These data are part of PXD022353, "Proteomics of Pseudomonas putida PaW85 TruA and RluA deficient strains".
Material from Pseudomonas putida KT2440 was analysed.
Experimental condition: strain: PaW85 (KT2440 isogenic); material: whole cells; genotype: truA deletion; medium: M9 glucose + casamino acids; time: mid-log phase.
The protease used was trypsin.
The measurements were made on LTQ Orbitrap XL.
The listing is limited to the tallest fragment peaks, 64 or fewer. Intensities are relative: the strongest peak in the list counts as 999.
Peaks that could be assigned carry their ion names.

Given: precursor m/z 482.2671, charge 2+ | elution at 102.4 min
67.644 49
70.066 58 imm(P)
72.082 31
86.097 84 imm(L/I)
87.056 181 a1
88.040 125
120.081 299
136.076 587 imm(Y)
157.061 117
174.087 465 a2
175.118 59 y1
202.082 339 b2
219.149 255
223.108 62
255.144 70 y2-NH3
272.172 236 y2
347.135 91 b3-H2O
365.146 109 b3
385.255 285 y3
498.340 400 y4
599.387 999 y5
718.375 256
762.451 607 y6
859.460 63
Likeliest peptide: NSYTILPR (50%); else NSYTLLPR (50%)
Leucine and isoleucine cannot be told apart here.
Neutral mass: 962.520 Da